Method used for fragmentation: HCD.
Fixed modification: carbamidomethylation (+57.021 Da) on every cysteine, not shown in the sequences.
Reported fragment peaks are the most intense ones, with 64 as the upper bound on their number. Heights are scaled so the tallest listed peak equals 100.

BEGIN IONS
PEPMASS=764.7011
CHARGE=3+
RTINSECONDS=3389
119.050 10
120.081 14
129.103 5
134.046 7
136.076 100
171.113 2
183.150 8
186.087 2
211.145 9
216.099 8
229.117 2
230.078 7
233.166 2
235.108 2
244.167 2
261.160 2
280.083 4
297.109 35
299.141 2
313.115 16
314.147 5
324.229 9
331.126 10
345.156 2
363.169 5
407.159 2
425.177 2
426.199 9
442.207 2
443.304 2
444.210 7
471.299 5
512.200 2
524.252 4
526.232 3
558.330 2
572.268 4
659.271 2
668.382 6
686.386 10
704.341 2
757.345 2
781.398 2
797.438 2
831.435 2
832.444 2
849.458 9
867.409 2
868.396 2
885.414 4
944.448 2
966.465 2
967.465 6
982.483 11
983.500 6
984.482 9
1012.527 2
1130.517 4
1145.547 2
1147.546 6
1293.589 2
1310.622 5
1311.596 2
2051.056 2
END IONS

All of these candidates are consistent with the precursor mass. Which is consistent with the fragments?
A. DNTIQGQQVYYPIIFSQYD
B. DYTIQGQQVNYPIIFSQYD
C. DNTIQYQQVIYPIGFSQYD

A
Totals of matched b and y ions: 15 for A, 8 for B and 8 for C.

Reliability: 99%
Assignments: [(120.081, "immonium F"), (134.046, "y1"), (136.076, "immonium Y"), (183.150, "PI-28 internal"), (186.087, "QG internal"), (211.145, "PI internal"), (216.099, "NT internal"), (230.078, "b2"), (233.166, "IF-28 internal"), (235.108, "FS internal"), (261.160, "IF internal"), (297.109, "y2"), (313.115, "b3-18"), (314.147, "QGQ internal"), (324.229, "PII internal"), (331.126, "b3"), (345.156, "FSQ-18 internal"), (363.169, "FSQ internal"), (407.159, "y3-18"), (426.199, "b4-18"), (442.207, "QGQQ internal"), (444.210, "b4"), (471.299, "PIIF internal"), (512.200, "y4"), (526.232, "FSQY internal"), (558.330, "PIIFS internal"), (572.268, "b5"), (659.271, "y5"), (686.386, "PIIFSQ internal"), (757.345, "b7"), (867.409, "b8-18"), (868.396, "b8-17"), (885.414, "b8"), (966.465, "b9-18"), (967.465, "b9-17"), (982.483, "y8"), (984.482, "b9"), (1130.517, "b10-17"), (1145.547, "y9"), (1147.546, "b10"), (1293.589, "b11-17"), (1310.622, "b11")]